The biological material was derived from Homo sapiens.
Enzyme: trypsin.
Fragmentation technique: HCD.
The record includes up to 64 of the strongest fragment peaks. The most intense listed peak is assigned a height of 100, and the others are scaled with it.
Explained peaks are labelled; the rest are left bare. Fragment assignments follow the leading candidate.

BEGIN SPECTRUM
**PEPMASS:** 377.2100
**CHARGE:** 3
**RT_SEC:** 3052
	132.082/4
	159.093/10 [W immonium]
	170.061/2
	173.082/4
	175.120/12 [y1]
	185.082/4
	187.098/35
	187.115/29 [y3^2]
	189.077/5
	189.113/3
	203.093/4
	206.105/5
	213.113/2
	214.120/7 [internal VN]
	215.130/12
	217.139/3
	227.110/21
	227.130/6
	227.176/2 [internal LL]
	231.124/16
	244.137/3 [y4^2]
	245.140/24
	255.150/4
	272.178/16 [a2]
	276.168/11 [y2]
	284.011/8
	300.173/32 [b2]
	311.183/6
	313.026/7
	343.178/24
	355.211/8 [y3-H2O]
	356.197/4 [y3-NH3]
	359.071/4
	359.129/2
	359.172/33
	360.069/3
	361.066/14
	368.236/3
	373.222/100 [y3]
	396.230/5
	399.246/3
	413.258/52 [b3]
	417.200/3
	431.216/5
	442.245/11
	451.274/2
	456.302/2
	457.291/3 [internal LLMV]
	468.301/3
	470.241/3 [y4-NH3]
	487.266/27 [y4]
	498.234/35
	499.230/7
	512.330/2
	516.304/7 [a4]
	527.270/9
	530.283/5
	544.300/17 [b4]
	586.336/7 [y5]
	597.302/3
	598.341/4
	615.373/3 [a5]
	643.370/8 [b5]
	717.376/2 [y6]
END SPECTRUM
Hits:
* WLLMVNPTR - 0.90
Modifications: none
Theoretical neutral mass: 1128.6114 Da
Error: -2.8 ppm
Protein match: NUAK family SNF1-like kinase 2 (NUAK2, Q9H093)
Protein's organism: Homo sapiens
Precursor neutral mass: 1128.608 Da
Order taken from the database: W1-L2